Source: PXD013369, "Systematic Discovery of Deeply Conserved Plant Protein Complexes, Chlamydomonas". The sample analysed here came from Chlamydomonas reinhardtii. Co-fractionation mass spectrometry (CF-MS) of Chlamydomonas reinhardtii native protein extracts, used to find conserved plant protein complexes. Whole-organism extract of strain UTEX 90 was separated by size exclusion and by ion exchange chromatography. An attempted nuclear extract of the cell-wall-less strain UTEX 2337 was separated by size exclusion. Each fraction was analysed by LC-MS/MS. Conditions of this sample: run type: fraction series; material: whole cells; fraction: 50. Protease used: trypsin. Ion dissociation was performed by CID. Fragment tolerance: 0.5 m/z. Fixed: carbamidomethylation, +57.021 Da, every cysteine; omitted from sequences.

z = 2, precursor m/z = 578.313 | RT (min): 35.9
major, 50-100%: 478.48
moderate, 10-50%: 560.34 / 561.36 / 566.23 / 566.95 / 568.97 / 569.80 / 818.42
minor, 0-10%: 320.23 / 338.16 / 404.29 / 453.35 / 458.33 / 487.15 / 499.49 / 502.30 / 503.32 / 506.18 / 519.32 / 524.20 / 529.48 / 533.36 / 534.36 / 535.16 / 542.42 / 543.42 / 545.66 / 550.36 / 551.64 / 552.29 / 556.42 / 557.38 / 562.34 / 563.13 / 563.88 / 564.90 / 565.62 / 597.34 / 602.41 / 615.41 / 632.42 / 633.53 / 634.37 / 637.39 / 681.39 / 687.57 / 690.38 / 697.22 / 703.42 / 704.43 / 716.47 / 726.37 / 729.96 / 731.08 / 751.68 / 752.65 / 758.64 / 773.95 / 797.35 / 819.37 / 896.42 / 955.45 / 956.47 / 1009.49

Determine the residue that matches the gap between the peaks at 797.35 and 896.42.
The spacing comes out at 99.07. That corresponds to valine (V), residue mass 99.07.

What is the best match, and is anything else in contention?
SLHDALCVLK, 0.99

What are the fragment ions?
b(3)-H2O = 320.23; b(3) = 338.16; b(4) = 453.35; y(8)^2 = 478.48; y(4)-NH3 = 502.30; b(5)-H2O = 506.18; y(4) = 519.32; b(5) = 524.20; precursor-H2O^2 = 568.97; y(5) = 632.42; b(6) = 637.39; y(6) = 703.42; y(6)+i = 704.43; b(7) = 797.35; y(7) = 818.42; y(7)+i = 819.37; b(8) = 896.42; y(8) = 955.45; y(8)+i = 956.47; b(9) = 1009.49

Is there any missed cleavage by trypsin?
No, none.

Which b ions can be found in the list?
b3, b4, b5, b6, b7, b8 and b9.

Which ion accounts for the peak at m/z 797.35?
What appears at m/z 797.35 is b(7), namely the first 7 residues (SLHDALC), charge 1+.

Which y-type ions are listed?
y4, y5, y6, y7 and y8.